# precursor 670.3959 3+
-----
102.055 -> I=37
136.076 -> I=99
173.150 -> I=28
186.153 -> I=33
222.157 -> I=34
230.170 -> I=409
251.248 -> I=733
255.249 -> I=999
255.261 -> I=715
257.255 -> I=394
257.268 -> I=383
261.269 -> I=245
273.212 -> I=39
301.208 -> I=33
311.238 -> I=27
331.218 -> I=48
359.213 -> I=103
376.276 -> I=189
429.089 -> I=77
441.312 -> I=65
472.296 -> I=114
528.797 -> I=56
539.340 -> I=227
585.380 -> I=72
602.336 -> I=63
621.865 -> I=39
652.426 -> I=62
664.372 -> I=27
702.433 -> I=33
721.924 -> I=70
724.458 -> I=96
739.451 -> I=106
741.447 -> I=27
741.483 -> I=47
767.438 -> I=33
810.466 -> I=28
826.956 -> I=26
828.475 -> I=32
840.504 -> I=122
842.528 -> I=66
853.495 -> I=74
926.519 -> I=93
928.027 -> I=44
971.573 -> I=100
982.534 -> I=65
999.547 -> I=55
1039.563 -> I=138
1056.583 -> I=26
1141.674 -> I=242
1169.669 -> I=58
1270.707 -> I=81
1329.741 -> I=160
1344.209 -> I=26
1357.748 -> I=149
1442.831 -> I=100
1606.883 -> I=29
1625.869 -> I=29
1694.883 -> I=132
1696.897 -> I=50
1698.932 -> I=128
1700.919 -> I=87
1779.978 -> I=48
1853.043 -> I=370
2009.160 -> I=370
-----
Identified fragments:
E immonium: 102.055
Y immonium: 136.076
cleaved tag: 230.170
a1: 331.218
b1: 359.213
y1: 376.276
b2: 472.296
b7²⁺: 528.797
y2: 539.340
b3: 585.380
y3: 652.426
b4-NH3: 724.458
y4: 739.451
b4: 741.483
y5: 840.504
b5-NH3: 853.495
b6-NH3: 982.534
b7-NH3: 1039.563
b7: 1056.583
a8: 1141.674
b8: 1169.669
b9: 1270.707
b10: 1357.748
prec: 2009.160
Peptide: (+229.16)-ELIREEGITSLYK(+229.16)
Conf.: confident
Alternatives: n/a
Elemental formula: C85[13C]8H155N19[15N]2O27
Calculated mass: 2008.1610 Da
Precursor mass error: +2.4 ppm
Explained intensity: 34%
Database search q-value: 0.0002
Measured neutral mass: 2008.166 Da

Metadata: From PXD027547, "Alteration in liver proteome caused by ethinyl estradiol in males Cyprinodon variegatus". Taxon: Cyprinodon variegatus. Sample details: run type: fraction series; material: liver; sex: male; TMT mix: 5 ethinyl estradiol 100 ng/L pools and 5 solvent control (DMSO) pools; time: 7 days exposure. Proteins were cut into peptides with trypsin. MS instrument: LTQ Orbitrap Elite.